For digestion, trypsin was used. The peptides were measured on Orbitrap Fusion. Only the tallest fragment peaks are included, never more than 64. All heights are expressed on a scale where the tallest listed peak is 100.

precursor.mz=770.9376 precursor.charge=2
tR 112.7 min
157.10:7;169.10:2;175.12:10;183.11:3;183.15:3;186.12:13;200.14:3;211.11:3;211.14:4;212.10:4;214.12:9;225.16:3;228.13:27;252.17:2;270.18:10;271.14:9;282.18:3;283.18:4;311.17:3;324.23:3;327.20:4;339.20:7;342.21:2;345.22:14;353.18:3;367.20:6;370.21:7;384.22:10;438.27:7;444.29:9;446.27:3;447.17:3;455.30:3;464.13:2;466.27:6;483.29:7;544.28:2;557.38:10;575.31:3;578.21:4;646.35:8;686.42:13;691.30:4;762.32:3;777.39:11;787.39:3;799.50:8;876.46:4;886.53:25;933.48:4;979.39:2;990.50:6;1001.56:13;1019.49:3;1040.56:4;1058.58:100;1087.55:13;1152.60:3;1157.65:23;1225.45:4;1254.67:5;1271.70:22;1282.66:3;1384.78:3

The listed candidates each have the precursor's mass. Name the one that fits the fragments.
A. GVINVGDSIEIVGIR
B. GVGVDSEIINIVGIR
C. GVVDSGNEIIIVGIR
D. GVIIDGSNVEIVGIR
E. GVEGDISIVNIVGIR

Answer A: GVINVGDSIEIVGIR. Count the b and y ions that match: 16 for A, 7 for B, 6 for C, 9 for D and 6 for E.

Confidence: firm, 99%
Matched peaks:
1058.58: y10
228.13: int(IN)
886.53: y8
1157.65: y11
1271.70: y12
345.22: y3
686.42: y6
1001.56: y9
186.12: int(NV-CO)
270.18: b3
384.22: b4
557.38: y5
175.12: y1
214.12: int(NV)
271.14: int(NVG)
444.29: y4
799.50: y7
157.10: b2
483.29: b5
466.27: b5-NH3
367.20: b4-NH3
1254.67: y12-NH3
327.20: int(VIN)
455.30: a5
200.14: int(IN-CO)
1384.78: y13
252.17: b3-H2O